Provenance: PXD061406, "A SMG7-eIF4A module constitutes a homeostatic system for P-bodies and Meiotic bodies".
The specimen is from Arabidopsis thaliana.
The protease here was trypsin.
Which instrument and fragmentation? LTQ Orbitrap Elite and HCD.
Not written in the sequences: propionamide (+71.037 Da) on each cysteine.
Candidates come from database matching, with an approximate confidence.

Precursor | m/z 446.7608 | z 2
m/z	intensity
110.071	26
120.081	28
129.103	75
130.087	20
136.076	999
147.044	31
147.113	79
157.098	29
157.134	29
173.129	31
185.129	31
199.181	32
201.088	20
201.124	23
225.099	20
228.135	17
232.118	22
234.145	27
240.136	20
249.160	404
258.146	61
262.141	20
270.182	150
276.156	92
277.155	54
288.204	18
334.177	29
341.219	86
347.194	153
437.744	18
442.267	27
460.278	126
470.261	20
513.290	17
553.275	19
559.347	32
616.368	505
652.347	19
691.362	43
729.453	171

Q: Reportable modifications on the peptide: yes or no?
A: Modifications to report: none.

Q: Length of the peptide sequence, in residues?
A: Residue count: 8.

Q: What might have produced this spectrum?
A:
1. YLGVLAEK, confident, 99%

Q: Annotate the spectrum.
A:
| m/z | ion |
|---|---|
| 129.103 | y_1-H2O |
| 130.087 | y_1-NH3 |
| 136.076 | imm Y |
| 147.113 | y_1 |
| 157.098 | internal GV |
| 157.134 | internal LA-CO |
| 185.129 | internal LA |
| 201.088 | internal AE |
| 249.160 | a_2 |
| 258.146 | y_2-H2O |
| 270.182 | internal LGV |
| 276.156 | y_2 |
| 277.155 | b_2 |
| 334.177 | b_3 |
| 341.219 | internal GVLA |
| 347.194 | y_3 |
| 442.267 | y_4-H2O |
| 460.278 | y_4 |
| 559.347 | y_5 |
| 616.368 | y_6 |
| 729.453 | y_7 |